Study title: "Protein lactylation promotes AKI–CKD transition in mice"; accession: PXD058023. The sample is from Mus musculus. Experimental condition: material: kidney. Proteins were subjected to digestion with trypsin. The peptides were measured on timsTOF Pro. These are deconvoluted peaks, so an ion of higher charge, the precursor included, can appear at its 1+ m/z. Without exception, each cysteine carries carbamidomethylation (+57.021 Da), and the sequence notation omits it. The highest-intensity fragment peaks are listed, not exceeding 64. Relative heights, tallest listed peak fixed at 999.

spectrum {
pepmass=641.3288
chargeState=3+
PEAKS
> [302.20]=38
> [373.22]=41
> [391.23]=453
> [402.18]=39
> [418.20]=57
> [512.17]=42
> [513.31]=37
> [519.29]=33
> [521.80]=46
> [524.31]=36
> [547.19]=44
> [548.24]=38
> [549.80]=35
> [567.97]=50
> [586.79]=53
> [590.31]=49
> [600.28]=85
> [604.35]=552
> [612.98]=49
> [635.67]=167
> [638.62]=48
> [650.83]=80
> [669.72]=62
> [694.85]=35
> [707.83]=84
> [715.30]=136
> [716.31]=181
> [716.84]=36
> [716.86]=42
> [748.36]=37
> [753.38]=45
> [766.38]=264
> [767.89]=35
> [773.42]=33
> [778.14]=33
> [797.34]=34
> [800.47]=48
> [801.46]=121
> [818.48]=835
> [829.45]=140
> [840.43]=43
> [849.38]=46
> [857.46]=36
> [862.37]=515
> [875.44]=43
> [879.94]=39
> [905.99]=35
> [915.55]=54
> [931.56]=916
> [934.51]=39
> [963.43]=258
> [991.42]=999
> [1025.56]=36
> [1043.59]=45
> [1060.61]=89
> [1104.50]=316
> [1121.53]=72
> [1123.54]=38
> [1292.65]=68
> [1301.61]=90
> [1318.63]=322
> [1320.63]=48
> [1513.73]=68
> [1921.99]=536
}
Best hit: GIHEYDFEIK[hydroxyisobutyryl]NVPFK
Chance of being right: 0.90
Lower-ranked matches: nothing close
Modifications: hydroxyisobutyrylation on K10
Elemental formula: C91H132N20O26
Calculated mass: 1920.9622 Da
Error: +1.3 ppm
Intensity explained: 69%
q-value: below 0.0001
Species: Mus musculus
Marked peaks: 391.23 -> y3, 521.80 -> y8-H2O^2, 600.28 -> b5, 604.35 -> y5, 707.83 -> b11-H2O^2, 715.30 -> b6, 716.84 -> b11^2, 766.38 -> b12^2, 801.46 -> y6-NH3, 818.48 -> y6, 862.37 -> b7, 931.56 -> y7, 963.43 -> a8, 991.42 -> b8, 1060.61 -> y8, 1104.50 -> b9, 1301.61 -> b10-NH3, 1318.63 -> b10, 1513.73 -> b12-H2O